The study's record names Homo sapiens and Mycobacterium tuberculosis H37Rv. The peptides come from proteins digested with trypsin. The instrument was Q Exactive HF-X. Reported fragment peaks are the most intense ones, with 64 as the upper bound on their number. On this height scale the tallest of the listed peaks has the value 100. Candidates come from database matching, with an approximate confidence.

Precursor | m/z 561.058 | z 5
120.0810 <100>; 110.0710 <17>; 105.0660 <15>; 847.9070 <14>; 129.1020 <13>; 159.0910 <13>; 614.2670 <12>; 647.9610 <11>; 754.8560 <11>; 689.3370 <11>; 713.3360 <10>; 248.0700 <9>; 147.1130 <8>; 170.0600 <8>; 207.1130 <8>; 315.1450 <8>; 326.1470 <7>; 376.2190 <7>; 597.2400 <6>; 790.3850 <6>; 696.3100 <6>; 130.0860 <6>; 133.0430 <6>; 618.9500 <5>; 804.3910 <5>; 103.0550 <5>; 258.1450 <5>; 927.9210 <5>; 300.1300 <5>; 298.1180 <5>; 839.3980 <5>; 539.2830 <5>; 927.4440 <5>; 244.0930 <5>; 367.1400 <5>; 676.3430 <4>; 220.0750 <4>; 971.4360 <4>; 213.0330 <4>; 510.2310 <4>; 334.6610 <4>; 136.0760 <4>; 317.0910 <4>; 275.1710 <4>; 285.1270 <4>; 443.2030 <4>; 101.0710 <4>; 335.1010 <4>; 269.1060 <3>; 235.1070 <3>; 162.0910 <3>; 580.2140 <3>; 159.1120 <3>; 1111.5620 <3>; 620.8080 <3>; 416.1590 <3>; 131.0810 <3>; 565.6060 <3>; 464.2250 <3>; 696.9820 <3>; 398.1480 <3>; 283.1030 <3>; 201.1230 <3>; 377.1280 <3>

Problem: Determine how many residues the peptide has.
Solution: Number of residues: 23.

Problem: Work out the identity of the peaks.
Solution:
147.1130,y1
275.1710,y2
376.2190,y3
539.2830,y4
676.3430,y5
790.3850,y6
927.4440,y7
464.2250,y7^2
1111.5620,y9
620.8080,y10^2
689.3370,y11^2
754.8560,y12^2
804.3910,y13^2
847.9070,y14^2
565.6060,y14^3
927.9210,y15^2
618.9500,y15^3
971.4360,y16^2
647.9610,y16^3
696.9820,y17^3
315.1450,b2
443.2030,b3
614.2670,b5
713.3360,b6
129.1020,y1-H2O
130.0860,y1-NH3
258.1450,y2-NH3
839.3980,y14-NH3^2
298.1180,b2-NH3
597.2400,b5-NH3
696.3100,b6-NH3
207.1130,int. FS-CO
220.0750,int. SC[+57.0215]-CO
235.1070,int. FS
248.0700,int. SC[+57.0215]
269.1060,int. MH
300.1300,int. QGN
317.0910,int. SC[+57.0215]S-H2O
335.1010,int. SC[+57.0215]S
398.1480,int. MHE
101.0710,imm(Q)
110.0710,imm(H)
120.0810,imm(F)
133.0430,imm(C(cam))
136.0760,imm(Y)
159.0910,imm(W)

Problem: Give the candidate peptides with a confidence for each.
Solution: WQQGNVFSC[+57.0215]SVMHEALHNHYTQK (confidence 0.99)

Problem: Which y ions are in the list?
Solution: y1, y2, y3, y4, y5, y6, y7, y9, y10, y11, y12, y13, y14, y15, y16 and y17.

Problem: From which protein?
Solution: Immunoglobulin gamma-1 heavy chain (P0DOX5, Homo sapiens), residues 419 to 441; the same sequence is also encoded elsewhere (other genes: 2).